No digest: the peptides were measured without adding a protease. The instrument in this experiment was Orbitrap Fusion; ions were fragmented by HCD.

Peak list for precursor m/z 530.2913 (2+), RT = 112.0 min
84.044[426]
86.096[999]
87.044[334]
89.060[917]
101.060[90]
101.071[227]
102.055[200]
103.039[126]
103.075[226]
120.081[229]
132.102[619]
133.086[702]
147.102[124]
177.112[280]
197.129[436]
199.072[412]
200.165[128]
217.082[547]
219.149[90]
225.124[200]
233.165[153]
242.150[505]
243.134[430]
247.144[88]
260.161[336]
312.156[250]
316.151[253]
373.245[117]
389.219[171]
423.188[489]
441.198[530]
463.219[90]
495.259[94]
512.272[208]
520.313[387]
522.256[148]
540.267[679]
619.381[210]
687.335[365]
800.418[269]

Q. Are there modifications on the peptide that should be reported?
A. Yes: cyclisation to pyroglutamate on the N-terminus.

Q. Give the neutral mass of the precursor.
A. 1058.568 Da, which is the difference m/z − 1.00728 multiplied by 2.

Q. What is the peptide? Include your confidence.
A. [-17.0265]-QLSEVFIQL
Conf.: 0.99

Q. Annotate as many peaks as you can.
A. 84.04 a1; 86.10 immonium L/I; 101.07 immonium Q; 102.06 immonium E; 120.08 immonium F; 132.10 y1; 197.13 a2; 199.07 int SE-H2O; 217.08 int SE; 219.15 int VF-CO; 225.12 b2; 242.15 y2-H2O; 243.13 y2-NH3; 247.14 int VF; 260.16 y2; 312.16 b3; 316.15 int SEV; 373.25 y3; 389.22 int FIQ; 423.19 b4-H2O; 441.20 b4; 463.22 int SEVF; 512.27 a5; 520.31 y4; 522.26 b5-H2O; 540.27 b5; 619.38 y5; 687.34 b6; 800.42 b7

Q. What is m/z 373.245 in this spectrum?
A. m/z 373.245: y3, the last 3 residues (IQL), charge 1+.

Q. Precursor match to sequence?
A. m/z calculated: 530.2897. Resulting error: +3.1 ppm.

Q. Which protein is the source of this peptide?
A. SWI/SNF-related matrix-associated actin-dependent regulator of chromatin subfamily A member 2 (SMARCA2, P51531), residues 1422 to 1430; the same sequence is also encoded elsewhere (other genes: 1).

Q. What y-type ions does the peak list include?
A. y1, y2, y3, y4 and y5.